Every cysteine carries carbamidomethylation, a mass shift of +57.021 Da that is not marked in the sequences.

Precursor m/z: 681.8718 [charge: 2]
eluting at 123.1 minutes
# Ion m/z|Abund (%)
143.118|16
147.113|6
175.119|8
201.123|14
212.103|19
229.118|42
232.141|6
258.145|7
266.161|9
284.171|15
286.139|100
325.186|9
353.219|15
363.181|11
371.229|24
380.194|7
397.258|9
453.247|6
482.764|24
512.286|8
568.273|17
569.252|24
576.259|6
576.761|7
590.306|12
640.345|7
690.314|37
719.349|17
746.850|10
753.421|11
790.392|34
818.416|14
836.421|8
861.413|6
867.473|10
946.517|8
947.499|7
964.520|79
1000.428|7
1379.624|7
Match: LDGLPNLQDLHK [secure, 99%]
Mods: none; Chemical formula: C60H99N17O19; Share of listed intensity explained: 60%; Cleavages seen: 10 of 11; Protein match: Bacterioferritin (bfr, Q1LRU2); Protein's organism: Cupriavidus metallidurans; Termini: one end was not made by the enzyme; Order not fixed by the main ion series: L1-D2
Assignments: 147.113 [y1], 201.123 [a2], 212.103 [int PN], 229.118 [b2], 258.145 [a3], 266.161 [y2-H2O], 284.171 [y2], 286.139 [b3], 325.186 [int LPN], 397.258 [y3], 453.247 [int PNLQ], 482.764 [y8 2+], 512.286 [y4], 568.273 [int PNLQD], 640.345 [y5], 753.421 [y6], 867.473 [y7], 946.517 [y8-H2O], 947.499 [y8-NH3], 964.520 [y8]

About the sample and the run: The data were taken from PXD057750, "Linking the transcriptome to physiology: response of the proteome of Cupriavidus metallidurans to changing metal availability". The sample material stems from Cupriavidus metallidurans CH34. Sample conditions: medium: Tris-buffered mineral salt medium with sodium gluconate. Digestion was done with trypsin. Peptides were fragmented with HCD and the spectra were recorded on Orbitrap Exploris 480.